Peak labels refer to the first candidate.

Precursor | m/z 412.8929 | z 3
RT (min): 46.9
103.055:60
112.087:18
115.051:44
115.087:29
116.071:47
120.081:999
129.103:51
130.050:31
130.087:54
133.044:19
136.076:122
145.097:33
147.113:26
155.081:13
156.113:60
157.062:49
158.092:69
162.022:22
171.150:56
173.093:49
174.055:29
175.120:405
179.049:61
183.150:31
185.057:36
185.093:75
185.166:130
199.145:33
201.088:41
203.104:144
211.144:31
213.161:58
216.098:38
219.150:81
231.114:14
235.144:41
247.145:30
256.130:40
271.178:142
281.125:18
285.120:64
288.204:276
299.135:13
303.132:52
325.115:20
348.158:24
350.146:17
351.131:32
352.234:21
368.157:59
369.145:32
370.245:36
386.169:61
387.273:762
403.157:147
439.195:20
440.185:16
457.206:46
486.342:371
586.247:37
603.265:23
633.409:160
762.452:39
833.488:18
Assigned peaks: 120.08 = immonium F, 387.27 = y_3, 175.12 = y_1, 486.34 = y_4, 288.20 = y_2, 633.41 = y_5, 203.10 = int TT, 271.18 = y_2-NH3, 185.17 = int VI-CO, 219.15 = int FV-CO, 185.09 = int TT-H2O, 158.09 = y_1-NH3, 285.12 = b_3-H2O, 386.17 = b_4-H2O, 213.16 = int VI, 171.15 = int VV-CO, 303.13 = b_3, 173.09 = int TA, 457.21 = b_5-H2O, 201.09 = int AE, 762.45 = y_6, 216.10 = int NT, 586.25 = b_6-H2O, 370.25 = y_3-NH3, 185.06 = b_2-NH3, 145.10 = int TA-CO, 199.15 = int VV, 247.15 = int FV, 348.16 = int AEF, 833.49 = y_7, 112.09 = immonium R-NH3, 155.08 = int TA-H2O
Sequence: SNTTAEFVVIR
Match probability: 0.99
Elemental formula: C54H89N15O18; Monoisotopic mass: 1235.6510 Da; Mass error: +4.7 ppm; Observed mass: 1235.657 Da; Residues the ladder does not order: S1-T3

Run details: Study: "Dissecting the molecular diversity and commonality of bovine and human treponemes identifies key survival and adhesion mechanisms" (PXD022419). The sample was digested using trypsin. What were the spectra measured on? Q Exactive.